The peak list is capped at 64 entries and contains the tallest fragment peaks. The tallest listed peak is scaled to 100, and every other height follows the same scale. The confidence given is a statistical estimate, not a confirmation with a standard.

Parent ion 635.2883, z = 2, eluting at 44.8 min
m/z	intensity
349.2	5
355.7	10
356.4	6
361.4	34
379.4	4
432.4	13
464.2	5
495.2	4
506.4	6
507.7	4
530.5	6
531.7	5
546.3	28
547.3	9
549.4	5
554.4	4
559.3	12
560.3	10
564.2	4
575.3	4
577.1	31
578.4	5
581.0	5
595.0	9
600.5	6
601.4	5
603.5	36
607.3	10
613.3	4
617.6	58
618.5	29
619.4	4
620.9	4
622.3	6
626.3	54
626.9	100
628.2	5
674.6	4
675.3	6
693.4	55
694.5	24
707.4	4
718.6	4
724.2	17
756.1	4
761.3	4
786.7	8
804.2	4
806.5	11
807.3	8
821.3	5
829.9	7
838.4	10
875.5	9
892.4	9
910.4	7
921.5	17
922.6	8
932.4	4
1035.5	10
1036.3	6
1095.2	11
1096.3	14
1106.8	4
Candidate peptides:
#1 M[Oxidation]SNDIFNAWR [99%]
Molecular formula: C55H80N16O17S
Matched intensity: 46%
Cleavages seen: 8 of 9
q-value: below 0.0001
Stretches of unproven order: M1-S2
Annotated peaks:
361.4	y2
432.4	y3
546.3	y4
693.4	y5
806.5	y6
921.5	y7
1035.5	y8
349.2	b3
464.2	b4
577.1	b5
724.2	b6
838.4	b7
1095.2	b9
559.3	b5-H2O
707.4	b6-NH3
821.3	b7-NH3
892.4	b8-NH3
626.3	prec-H2O++
547.3	y4 isotope
694.5	y5 isotope
922.6	y7 isotope
1036.3	y8 isotope

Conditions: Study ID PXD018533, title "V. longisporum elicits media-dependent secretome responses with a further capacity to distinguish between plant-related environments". Taxon: Verticillium longisporum. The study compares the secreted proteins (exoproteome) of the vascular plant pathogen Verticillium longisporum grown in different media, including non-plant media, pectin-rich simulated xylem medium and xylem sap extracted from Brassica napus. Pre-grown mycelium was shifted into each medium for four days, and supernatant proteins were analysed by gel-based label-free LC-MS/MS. Sample conditions: strain: Vl43; material: culture supernatant (exoproteome); medium: simulated xylem medium; time: 4 days in test medium after 4 days pre-culture. Digestion: trypsin. How were the spectra acquired? On LTQ Orbitrap Velos, using CID. Fragments were measured at unit resolution, so match them within 0.5 m/z.